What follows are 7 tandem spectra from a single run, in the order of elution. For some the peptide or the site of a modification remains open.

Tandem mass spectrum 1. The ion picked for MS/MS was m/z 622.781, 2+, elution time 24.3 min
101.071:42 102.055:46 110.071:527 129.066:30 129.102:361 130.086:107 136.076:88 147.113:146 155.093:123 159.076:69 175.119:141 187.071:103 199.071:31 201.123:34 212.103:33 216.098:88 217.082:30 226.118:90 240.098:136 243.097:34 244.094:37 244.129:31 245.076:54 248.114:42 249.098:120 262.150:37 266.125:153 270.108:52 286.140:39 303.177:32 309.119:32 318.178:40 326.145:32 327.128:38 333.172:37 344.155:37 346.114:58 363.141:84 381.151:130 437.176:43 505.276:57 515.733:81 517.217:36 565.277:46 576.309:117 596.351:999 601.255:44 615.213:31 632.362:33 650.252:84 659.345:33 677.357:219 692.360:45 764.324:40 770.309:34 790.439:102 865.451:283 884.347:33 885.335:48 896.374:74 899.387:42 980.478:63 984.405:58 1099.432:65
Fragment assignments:
m/z 147.113: y1 +K
m/z 318.178: y3 +GN
m/z 515.733: y8^2+
m/z 601.255: b5
m/z 764.324: b6 +Y
m/z 984.405: b8 +YG
m/z 129.102: y1-H2O
m/z 130.086: y1-NH3
m/z 244.129: y2-NH3
m/z 136.076: immonium Y
ID: VDDRDYYGNK - 90%
Source protein: DNA-directed RNA polymerase III subunit RPC2 (POLR3B, Q9NW08)
Location: 351-360
Taxon: Homo sapiens

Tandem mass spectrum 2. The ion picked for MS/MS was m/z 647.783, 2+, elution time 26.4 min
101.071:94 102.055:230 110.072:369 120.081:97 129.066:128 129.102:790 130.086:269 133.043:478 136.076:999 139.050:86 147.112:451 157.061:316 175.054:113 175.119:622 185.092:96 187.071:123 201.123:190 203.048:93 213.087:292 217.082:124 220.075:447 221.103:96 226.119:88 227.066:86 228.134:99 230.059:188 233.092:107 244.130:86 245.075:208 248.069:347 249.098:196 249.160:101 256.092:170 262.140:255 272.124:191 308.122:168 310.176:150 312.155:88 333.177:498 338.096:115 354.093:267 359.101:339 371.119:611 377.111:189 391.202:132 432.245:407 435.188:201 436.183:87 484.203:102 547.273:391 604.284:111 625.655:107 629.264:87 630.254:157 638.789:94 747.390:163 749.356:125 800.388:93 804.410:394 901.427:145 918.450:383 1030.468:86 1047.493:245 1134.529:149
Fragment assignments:
m/z 147.112: y1 +K
m/z 262.140: y2 +D
m/z 333.177: y3 +A
m/z 432.245: y4 +V
m/z 547.273: y5 +D
m/z 747.390: y7 +TV
m/z 804.410: y8 +G
m/z 918.450: y9 +N
m/z 1047.493: y10 +E
m/z 1134.529: y11 +S
m/z 248.069: b2 +C(cam)S
m/z 377.111: b3 +E
m/z 129.102: y1-H2O
m/z 130.086: y1-NH3
m/z 244.130: y2-H2O
m/z 901.427: y9-NH3
m/z 1030.468: y10-NH3
m/z 230.059: b2-H2O
m/z 359.101: b3-H2O
m/z 133.043: a1
m/z 220.075: a2
m/z 187.071: int(AD)
m/z 201.123: int(TV)
m/z 217.082: int(SE)
m/z 102.055: immonium E
ID: C(cam)SENGTVDVADK - 99%
Source protein: Tudor domain-containing protein 1 (TDRD1, Q9BXT4)
Location: 1103-1114
Taxon: Homo sapiens

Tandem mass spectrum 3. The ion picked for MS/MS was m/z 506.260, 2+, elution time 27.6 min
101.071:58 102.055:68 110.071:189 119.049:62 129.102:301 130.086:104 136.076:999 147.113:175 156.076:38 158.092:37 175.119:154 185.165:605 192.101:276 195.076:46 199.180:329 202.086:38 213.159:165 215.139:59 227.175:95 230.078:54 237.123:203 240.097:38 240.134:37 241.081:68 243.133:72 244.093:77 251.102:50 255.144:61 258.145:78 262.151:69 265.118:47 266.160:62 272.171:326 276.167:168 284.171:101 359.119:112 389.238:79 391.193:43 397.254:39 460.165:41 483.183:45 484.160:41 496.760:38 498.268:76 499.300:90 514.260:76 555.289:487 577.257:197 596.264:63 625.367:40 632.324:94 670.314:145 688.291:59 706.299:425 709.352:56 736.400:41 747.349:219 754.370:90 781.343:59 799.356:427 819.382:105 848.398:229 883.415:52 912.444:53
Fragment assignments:
m/z 175.119: y1 +R
m/z 272.171: y2 +P
m/z 498.268: y4 +PE
m/z 555.289: y5 +G
m/z 670.314: y6 +D
m/z 799.356: y7 +E
m/z 912.444: y8 +I
m/z 213.159: b2 +VI
m/z 158.092: y1-NH3
m/z 255.144: y2-NH3
m/z 781.343: y7-H2O
m/z 819.382: b8-H2O
m/z 185.165: a2
m/z 102.055: immonium E
ID: VIEDGPEPR - 90%; KEYSLDTR - 5%
More than one peptide fits the precursor and some of the fragments.

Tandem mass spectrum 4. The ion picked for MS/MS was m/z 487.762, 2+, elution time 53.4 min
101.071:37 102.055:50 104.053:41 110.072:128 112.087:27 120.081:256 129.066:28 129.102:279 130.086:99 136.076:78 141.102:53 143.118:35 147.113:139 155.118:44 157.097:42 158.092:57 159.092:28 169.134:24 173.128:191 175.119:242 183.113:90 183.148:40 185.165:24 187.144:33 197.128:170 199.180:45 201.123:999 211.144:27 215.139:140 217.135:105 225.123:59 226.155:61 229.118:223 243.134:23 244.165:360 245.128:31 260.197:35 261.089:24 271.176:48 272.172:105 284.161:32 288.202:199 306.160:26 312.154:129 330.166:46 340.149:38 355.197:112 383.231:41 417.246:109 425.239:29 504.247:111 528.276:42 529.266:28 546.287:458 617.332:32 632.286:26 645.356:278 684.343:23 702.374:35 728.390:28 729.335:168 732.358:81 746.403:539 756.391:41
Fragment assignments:
m/z 175.119: y1 +R
m/z 288.202: y2 +L
m/z 417.246: y3 +E
m/z 546.287: y4 +E
m/z 645.356: y5 +V
m/z 746.403: y6 +T
m/z 229.118: b2 +DL
m/z 330.166: b3 +T
m/z 158.092: y1-NH3
m/z 271.176: y2-NH3
m/z 528.276: y4-H2O
m/z 529.266: y4-NH3
m/z 728.390: y6-H2O
m/z 312.154: b3-H2O
m/z 201.123: a2
m/z 187.144: int(LT-CO)
m/z 197.128: int(LT-H2O)
m/z 215.139: int(LT)
m/z 225.123: int(EL-H2O)
m/z 243.134: int(EL)
m/z 102.055: immonium E
m/z 112.087: immonium R-NH3
ID: DLTVEELR - 99%
Source protein: Ubiquitin-conjugating enzyme E2 variant 3 (UEVLD, Q8IX04)
Location: 19-26
Taxon: Homo sapiens

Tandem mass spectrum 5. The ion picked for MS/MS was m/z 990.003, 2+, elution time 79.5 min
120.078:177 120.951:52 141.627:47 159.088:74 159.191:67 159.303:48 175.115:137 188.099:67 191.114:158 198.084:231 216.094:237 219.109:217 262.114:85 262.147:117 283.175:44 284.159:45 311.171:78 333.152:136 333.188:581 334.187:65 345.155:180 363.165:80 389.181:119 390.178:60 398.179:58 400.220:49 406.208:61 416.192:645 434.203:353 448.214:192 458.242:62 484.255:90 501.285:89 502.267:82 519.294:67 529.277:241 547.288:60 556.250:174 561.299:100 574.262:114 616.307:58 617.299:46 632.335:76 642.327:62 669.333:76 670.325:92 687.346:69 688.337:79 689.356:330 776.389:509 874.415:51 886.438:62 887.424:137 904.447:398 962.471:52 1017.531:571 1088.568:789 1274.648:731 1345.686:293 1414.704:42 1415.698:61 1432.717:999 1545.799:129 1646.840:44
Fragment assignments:
m/z 333.188: y3 +ASR
m/z 448.214: y4 +D
m/z 561.299: y5 +L
m/z 632.335: y6 +A
m/z 689.356: y7 +G
m/z 776.389: y8 +S
m/z 904.447: y9 +Q
m/z 1017.531: y10 +L
m/z 1088.568: y11 +A
m/z 1274.648: y12 +W
m/z 1345.686: y13 +A
m/z 1432.717: y14 +S
m/z 1545.799: y15 +I
m/z 333.152: b3 +AFN
m/z 434.203: b4 +T
m/z 547.288: b5 +I
m/z 962.471: b9
m/z 886.438: y9-H2O
m/z 887.424: y9-NH3
m/z 1414.704: y14-H2O
m/z 1415.698: y14-NH3
m/z 416.192: b4-H2O
m/z 529.277: b5-H2O
m/z 616.307: b6-H2O
m/z 687.346: b7-H2O
m/z 874.415: b8-NH3
m/z 406.208: a4
m/z 519.294: a5
m/z 345.155: int(SAW)
m/z 363.165: int(FNT)
m/z 400.220: int(ALQS)
m/z 458.242: int(ISAW)
m/z 120.078: immonium F
ID: AFNTISAWALQSGALDASR - 99%
Source protein: Metalloreductase STEAP4 (STEAP4, Q687X5)
Location: 133-151
Taxon: Homo sapiens

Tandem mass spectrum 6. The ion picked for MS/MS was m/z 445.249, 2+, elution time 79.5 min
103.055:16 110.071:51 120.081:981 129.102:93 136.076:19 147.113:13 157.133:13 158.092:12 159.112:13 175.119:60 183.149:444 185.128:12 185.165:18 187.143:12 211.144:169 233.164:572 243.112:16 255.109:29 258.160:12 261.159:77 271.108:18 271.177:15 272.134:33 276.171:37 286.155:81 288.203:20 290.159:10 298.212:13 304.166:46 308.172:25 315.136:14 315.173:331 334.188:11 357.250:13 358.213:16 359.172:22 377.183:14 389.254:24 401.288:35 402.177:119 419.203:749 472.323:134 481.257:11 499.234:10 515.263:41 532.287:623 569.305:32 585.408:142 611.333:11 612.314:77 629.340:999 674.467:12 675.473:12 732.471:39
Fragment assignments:
m/z 147.113: y1 +K
m/z 261.159: b2 +FL
m/z 629.340: b5 +DPR
m/z 315.173: b5^2+
m/z 129.102: y1-H2O
m/z 611.333: b5-H2O
m/z 612.314: b5-NH3
m/z 233.164: a2
m/z 120.081: immonium F
ID: FLDPRNK - 50%; FLPDRNK - 10%
Two adjacent residues could be the other way round.

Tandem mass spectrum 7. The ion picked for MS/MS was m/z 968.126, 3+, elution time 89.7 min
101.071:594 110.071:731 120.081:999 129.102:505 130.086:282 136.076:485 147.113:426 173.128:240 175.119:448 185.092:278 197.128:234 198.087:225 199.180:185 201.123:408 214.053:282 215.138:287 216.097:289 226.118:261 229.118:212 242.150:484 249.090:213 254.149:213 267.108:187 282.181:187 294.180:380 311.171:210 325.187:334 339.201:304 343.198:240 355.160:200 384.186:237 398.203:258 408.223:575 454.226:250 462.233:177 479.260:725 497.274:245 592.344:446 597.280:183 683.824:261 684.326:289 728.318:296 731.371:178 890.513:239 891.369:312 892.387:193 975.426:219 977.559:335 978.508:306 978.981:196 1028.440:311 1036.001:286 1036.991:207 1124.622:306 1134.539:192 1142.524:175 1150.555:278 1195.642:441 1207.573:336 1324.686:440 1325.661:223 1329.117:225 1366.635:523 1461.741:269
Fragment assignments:
m/z 147.113: y1 +K
m/z 294.180: y2 +F
m/z 408.223: y3 +N
m/z 479.260: y4 +A
m/z 592.344: y5 +L
m/z 890.513: y8 +GQI
m/z 1195.642: y11 +AFS
m/z 1324.686: y12 +E
m/z 1461.741: y13 +H
m/z 731.371: y13^2+
m/z 1036.001: y18^2+
m/z 242.150: b3 +AGL
m/z 343.198: b4 +T
m/z 129.102: y1-H2O
m/z 130.086: y1-NH3
m/z 462.233: y4-NH3
m/z 325.187: b4-H2O
m/z 101.071: a2
m/z 197.128: int(LT-H2O)
m/z 201.123: int(DI-CO)
m/z 215.138: int(LT)
m/z 229.118: int(DI)
m/z 249.090: int(TM(ox))
m/z 267.108: int(HE)
m/z 110.071: immonium H
m/z 120.081: immonium F
ID: AGLTM(ox)NDIDAFEFHEAFSGQILANFK - 99%
Source protein: Trifunctional enzyme subunit beta, mitochondrial (HADHB, P55084)
Location: 366-391
Taxon: Homo sapiens

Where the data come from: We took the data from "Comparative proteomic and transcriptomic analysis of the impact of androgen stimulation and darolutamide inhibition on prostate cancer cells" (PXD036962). Sample source (organism): Homo sapiens. VCaP cells lysed in 5% SDS, trypsin digestion (S-trap), high-pH reverse phase fractionation into 6 fractions, 2 h nanoLC-MS/MS on Q Exactive Plus, label-free quantification with MaxQuant. Sample details: strain: VCaP; material: prostate cancer cell line. Proteins were subjected to digestion with trypsin. Instrument: Q Exactive Plus, HCD.